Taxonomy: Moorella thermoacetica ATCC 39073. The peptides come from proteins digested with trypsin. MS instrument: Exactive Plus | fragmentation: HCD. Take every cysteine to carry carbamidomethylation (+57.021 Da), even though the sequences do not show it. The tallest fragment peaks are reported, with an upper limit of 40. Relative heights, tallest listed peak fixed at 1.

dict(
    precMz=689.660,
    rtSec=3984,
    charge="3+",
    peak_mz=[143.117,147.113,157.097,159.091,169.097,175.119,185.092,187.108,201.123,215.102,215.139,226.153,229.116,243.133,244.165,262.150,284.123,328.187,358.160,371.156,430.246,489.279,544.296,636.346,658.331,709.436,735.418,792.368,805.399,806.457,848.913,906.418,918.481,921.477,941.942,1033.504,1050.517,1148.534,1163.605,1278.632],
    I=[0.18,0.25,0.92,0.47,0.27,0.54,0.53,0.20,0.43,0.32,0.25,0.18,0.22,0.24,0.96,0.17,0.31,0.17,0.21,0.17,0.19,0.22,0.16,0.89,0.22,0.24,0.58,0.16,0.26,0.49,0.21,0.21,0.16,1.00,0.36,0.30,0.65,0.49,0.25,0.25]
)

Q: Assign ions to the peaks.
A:
147.113	y1 +K
244.165	y2 +P
430.246	y3 +W
658.331	y5 +NN
805.399	y6 +F
918.481	y7 +L
1033.504	y8 +D
1148.534	y9 +D
792.368	y12++ +CFK
848.913	y13++ +L
906.418	y14++ +D
941.942	y15++ +A
185.092	b2 +SP
371.156	b4 +AD
226.153	y2-H2O
157.097	a2
169.097	internal PA
201.123	internal DL-CO
229.116	internal DL
284.123	internal PAD
159.091	W immonium

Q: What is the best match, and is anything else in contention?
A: SPADLCFKDDLFNNWPK
Estimated probability: 99%

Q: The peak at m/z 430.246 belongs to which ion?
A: The ion observed at m/z 430.246 is y3. It represents the last 3 residues (WPK), charge 1+.

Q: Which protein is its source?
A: Oxidoreductase FAD/NAD(P)-binding protein (Moth_0816, Q2RKA6), residues 150 to 166; it is shared, with other genes numbering 1.

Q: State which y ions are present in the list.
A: y1, y2, y3, y5, y6, y7, y8, y9, y12, y13, y14 and y15.

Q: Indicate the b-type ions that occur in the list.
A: b2 and b4.